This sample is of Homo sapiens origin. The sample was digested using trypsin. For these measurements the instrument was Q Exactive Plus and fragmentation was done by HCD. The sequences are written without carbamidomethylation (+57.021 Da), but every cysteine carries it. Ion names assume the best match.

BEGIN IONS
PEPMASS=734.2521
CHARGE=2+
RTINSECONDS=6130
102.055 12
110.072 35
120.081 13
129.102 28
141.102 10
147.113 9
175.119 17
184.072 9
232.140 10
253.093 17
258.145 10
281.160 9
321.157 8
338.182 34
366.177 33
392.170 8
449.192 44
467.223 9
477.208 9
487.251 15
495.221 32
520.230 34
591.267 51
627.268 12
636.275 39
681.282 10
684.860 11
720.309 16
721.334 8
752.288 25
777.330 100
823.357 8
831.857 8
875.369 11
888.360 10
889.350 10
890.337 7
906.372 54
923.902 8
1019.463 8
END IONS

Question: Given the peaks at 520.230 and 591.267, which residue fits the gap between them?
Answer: The interval measures 71.037 and matches alanine (A), residue mass 71.037.

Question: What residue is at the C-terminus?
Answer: It is arginine (R).

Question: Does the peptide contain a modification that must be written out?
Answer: Yes (phosphorylation on S2 and phosphorylation on S4).

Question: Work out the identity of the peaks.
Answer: 102.055 [immonium E]; 175.119 [y1+]; 184.072 [b3-H3PO4+]; 232.140 [y2+]; 392.170 [y3+]; 449.192 [y4+]; 520.230 [y5+]; 591.267 [y6+]; 720.309 [y7+]; 777.330 [y8+]; 888.360 [y9-H2O+]; 889.350 [y9-NH3+]; 906.372 [y9+]; 1019.463 [y10+]

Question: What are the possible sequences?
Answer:
* GS[Phospho]GS[Phospho]LEGEAAGCGR [0.99]

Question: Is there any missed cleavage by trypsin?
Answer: None present.

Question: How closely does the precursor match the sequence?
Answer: The theoretical value, m/z 734.2522, yields a relative error of -0.1 ppm.